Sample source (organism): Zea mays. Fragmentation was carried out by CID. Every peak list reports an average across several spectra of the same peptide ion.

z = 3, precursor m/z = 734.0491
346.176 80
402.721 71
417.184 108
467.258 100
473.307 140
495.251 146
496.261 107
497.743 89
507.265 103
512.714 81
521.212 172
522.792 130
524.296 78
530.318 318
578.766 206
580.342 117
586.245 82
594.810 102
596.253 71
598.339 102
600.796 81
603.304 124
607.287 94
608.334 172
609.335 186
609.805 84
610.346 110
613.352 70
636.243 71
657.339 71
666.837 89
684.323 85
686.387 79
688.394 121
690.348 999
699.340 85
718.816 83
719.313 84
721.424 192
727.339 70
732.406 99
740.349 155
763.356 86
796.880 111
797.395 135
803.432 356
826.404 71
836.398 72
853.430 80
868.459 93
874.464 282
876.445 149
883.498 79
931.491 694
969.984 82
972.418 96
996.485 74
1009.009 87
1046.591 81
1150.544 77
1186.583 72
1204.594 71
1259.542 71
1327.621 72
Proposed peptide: AIFYIIM[Oxidation]QC[Carbamidomethyl]LGAIC[Carbamidomethyl]GAGVVK (uncertain, 60%); alternatively ALFYIIM[Oxidation]QC[Carbamidomethyl]LGAIC[Carbamidomethyl]GAGVVK (outside chance, 35%)
Annotation (best match): 473.307 is y5, 530.318 is y6 +G, 690.348 is y7 +C[Carbamidomethyl], 803.432 is y8 +I, 874.464 is y9 +A, 931.491 is y10 +G, 522.792 is y11++ +L, 1204.594 is y12 +C[Carbamidomethyl], 666.837 is y13++ +Q, 740.349 is y14++ +M[Oxidation], 796.880 is y15++ +I, 853.430 is y16++ +I, 495.251 is b4, 608.334 is b5 +I, 721.424 is b6 +I, 868.459 is b7 +M[Oxidation], 996.485 is b8 +Q, 467.258 is a4, 580.342 is a5